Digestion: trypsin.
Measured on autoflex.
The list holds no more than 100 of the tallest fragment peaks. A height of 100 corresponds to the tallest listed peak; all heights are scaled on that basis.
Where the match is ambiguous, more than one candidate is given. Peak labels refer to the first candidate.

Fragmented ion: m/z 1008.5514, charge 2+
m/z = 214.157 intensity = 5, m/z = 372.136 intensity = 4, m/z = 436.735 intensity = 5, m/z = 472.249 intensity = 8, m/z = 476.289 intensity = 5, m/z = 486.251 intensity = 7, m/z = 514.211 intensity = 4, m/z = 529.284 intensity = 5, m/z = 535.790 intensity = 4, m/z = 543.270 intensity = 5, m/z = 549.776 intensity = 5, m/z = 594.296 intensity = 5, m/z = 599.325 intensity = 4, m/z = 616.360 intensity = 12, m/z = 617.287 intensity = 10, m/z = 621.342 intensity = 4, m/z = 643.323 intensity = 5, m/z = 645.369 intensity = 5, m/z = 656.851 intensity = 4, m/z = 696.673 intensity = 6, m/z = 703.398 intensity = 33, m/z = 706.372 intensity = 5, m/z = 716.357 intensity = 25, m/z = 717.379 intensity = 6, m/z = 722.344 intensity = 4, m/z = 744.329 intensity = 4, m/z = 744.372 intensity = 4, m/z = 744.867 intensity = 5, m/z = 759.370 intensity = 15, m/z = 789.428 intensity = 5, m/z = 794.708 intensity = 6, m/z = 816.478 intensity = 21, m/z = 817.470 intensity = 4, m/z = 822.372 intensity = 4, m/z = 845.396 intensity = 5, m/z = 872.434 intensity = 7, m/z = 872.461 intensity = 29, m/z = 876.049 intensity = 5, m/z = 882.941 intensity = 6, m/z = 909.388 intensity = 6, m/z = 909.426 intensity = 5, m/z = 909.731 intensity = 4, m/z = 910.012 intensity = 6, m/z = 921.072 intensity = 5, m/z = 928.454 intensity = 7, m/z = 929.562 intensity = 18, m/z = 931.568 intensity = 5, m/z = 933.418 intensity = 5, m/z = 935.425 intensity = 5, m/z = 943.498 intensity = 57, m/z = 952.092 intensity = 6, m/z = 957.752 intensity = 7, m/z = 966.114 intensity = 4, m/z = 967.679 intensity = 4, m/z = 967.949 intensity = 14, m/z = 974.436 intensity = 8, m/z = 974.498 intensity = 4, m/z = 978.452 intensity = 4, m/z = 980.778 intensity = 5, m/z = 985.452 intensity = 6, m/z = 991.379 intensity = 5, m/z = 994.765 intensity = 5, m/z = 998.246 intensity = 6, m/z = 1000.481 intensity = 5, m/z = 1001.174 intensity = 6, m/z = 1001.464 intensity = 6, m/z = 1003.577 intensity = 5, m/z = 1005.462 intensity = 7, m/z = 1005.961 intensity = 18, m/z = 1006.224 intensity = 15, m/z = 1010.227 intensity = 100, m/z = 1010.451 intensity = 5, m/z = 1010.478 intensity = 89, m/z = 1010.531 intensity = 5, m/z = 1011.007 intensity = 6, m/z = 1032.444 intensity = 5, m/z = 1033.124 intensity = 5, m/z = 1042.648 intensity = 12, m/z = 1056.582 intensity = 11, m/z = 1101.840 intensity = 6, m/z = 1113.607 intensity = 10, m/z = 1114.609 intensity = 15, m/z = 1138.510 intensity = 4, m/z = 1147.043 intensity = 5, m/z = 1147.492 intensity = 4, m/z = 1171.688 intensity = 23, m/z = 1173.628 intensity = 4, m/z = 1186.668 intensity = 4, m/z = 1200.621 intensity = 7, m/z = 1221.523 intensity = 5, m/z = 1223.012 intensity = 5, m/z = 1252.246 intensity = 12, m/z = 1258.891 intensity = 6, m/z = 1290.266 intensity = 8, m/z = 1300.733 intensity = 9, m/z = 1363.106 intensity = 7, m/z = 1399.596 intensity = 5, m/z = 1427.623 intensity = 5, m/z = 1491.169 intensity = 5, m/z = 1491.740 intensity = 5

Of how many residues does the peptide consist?
Its length is 19 residues.

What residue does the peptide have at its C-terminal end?
K (lysine).

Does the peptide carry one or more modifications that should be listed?
No.

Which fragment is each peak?
703.398 y7, 716.357 b7, 1171.688 y11, 816.478 y8, 929.562 y9, 616.360 y6, 1042.648 y10, 617.287 b6, 1300.733 y12, 974.436 b9, 1200.621 b11, 486.251 b5, 845.396 b8, 599.325 y6-NH3

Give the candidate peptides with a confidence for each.
VVTGEMVEELILSGADIIK
Probability correct: 0.99